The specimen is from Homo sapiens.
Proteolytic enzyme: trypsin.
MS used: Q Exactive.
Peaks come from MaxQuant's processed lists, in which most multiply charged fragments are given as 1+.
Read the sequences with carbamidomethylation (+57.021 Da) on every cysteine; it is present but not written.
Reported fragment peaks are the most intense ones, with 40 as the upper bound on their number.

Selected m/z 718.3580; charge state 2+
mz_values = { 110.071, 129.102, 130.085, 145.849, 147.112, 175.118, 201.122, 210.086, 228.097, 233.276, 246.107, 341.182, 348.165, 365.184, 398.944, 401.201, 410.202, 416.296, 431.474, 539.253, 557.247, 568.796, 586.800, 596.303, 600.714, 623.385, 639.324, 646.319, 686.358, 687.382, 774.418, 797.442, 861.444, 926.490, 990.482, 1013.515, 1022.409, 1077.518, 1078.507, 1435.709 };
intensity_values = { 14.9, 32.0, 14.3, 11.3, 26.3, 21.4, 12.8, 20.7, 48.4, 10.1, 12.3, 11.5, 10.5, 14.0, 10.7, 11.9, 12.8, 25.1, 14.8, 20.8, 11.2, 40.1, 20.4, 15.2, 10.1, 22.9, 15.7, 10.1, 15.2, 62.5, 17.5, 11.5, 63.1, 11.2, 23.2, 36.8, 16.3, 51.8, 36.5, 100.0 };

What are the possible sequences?
1. ASSLSESSPPKAM(ox)K - 0.99

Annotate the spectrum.
- 147.11: y1 +K
- 365.18: y3 +AM(ox)
- 687.38: y6 +PPK
- 774.42: y7 +S
- 861.44: y8 +S
- 990.48: y9 +E
- 1077.52: y10 +S
- 639.32: y12++ +SL
- 246.11: b3 +ASS
- 129.10: y1-H2O
- 130.09: y1-NH3
- 623.39: y6-CH4SO
- 797.44: y8-CH4SO
- 926.49: y9-CH4SO
- 1013.52: y10-CH4SO
- 586.80: y11-H2O++
- 228.10: b3-H2O
- 341.18: b4-H2O
- 686.36: precursor-CH4SO++
- 1435.71: precursor
- 201.12: int(SL)

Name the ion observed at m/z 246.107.
What appears at m/z 246.107 is b3, namely the first 3 residues (ASS), charge 1+.

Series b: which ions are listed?
b3.

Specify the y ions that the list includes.
y1, y3, y6, y7, y8, y9, y10 and y12.

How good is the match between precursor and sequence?
The calculated m/z equals 718.3585; accordingly, the error equals -0.7 ppm.